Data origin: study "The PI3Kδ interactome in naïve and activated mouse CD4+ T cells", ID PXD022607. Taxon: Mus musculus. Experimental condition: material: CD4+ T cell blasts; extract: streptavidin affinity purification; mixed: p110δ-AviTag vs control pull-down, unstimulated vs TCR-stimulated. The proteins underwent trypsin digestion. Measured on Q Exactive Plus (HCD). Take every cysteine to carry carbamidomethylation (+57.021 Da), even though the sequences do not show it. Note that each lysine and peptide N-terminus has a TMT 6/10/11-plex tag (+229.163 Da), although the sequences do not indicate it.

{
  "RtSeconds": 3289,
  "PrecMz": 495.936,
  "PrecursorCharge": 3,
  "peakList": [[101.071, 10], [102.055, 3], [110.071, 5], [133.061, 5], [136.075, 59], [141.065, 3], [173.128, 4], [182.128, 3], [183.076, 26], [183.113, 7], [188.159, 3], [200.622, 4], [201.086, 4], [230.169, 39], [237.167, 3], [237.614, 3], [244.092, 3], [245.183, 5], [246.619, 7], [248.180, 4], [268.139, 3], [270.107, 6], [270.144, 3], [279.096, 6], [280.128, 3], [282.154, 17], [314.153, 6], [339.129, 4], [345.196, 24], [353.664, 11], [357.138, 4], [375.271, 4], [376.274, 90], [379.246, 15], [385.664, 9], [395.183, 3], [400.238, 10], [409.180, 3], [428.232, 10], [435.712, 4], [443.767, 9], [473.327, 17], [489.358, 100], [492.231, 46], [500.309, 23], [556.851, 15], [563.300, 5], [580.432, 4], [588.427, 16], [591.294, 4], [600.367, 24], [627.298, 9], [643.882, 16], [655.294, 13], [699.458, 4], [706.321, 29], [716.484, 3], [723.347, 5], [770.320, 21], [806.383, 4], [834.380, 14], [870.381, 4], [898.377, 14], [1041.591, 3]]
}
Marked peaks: y1 at 376.274, y2 at 489.358, y2(2+) at 245.183, y3 at 588.427, y4 at 716.484, b1 at 345.196, b2 at 492.231, b3 at 655.294, b4 at 770.320, b5 at 898.377, y4-NH3 at 699.458, b2-CH4SO at 428.232, b3-CH4SO at 591.294, b4-CH4SO at 706.321, b5-CH4SO at 834.380, a3 at 627.298, a5 at 870.381, int. DQ at 244.092, int. YD at 279.096, imm(Q) at 101.071, imm(Y) at 136.075, tag ion at 230.169
Match: DM[+15.9949]YDQVLK (very strong, 99%)
Modified residues: oxidation on M2
Calculated monoisotopic mass: 1484.7951 Da
Backbone bonds with an ion: 7 of 7
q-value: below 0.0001
From protein: Acetyl-CoA carboxylase 1 (Acaca, Q5SWU9)
Location: 2054-2061